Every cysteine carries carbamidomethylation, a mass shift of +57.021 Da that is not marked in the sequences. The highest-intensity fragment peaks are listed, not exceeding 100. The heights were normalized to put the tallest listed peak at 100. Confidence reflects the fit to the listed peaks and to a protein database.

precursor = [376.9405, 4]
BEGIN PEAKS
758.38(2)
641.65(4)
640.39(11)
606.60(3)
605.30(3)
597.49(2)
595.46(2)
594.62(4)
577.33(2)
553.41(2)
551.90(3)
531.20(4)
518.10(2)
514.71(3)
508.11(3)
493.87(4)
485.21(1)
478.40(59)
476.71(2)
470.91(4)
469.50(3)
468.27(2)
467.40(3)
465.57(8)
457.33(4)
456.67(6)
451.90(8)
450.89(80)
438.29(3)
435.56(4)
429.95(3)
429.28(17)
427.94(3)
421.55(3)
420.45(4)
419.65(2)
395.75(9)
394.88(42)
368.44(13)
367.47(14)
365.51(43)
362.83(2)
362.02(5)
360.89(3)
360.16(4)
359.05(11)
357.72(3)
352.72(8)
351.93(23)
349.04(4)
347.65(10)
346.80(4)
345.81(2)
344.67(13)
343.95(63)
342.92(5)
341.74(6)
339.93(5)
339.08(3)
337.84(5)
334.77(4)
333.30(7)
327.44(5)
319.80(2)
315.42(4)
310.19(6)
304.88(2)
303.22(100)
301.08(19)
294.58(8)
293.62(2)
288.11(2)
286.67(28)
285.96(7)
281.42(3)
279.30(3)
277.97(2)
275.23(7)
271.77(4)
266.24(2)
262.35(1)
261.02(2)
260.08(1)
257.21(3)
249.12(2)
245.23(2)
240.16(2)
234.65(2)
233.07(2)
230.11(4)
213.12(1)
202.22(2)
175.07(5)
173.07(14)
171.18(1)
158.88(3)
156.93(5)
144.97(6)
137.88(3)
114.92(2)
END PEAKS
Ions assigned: 175.07 is y(1); 553.41 is y(5); 640.39 is y(6); 450.89 is y(8)++; 301.08 is y(8)+++; 275.23 is b(2); 605.30 is b(5); 303.22 is b(5)++; 351.93 is b(6)++
Potential peptides:
#1 HHKSDPYSAGHLR (99%)
Mods: none
Elemental formula: C65H97N23O19
Calculated mass: 1503.7331 Da
Precursor mass error: -0.1 ppm
Intensity explained: 29%
Bonds covered: 6 of 12
Protein: Bromodomain-containing protein 4 (Brd4, Q9ESU6)
Residues: 1051-1063
Observed mass: 1503.733 Da

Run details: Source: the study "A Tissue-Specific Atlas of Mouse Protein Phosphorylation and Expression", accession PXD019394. Derived from Mus musculus. Experimental condition: run type: fraction series; material: testis; extract: phosphopeptides, SCX-IMAC enrichment; fraction: 11. Proteins were proteolysed with trypsin. Setup: LTQ Orbitrap, CID. Fragments were measured at unit resolution, so match them within 0.5 m/z.